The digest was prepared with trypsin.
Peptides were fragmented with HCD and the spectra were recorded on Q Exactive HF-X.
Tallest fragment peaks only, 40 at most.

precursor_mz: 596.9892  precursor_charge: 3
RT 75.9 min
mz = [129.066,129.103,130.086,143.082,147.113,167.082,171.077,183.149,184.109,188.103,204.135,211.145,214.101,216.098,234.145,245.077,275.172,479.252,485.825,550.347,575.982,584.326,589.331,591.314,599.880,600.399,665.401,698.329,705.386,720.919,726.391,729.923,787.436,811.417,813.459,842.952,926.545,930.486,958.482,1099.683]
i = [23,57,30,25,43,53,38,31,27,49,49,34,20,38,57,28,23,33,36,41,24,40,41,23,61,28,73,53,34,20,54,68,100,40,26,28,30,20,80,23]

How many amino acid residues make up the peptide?
Residue count: 15.

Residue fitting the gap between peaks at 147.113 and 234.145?
It works out to 87.032, which fits serine (S) (residue mass 87.032).

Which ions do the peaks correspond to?
  129.103 y1-H2O
  130.086 y1-NH3
  147.113 y1
  188.103 a2
  216.098 b2
  234.145 y2
  245.077 DE internal
  485.825 y8(2+)
  550.347 y9(2+)
  591.314 p-NH3(3+)
  599.880 y10(2+)
  665.401 y11(2+)
  720.919 y12-H2O(2+)
  729.923 y12(2+)
  787.436 y13(2+)
  1099.683 y9

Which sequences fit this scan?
{"NTDEMVELRILLQSK": 0.99}

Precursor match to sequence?
We calculate m/z 596.9890, so the error is +0.4 ppm.

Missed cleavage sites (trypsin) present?
1 altogether: after R9.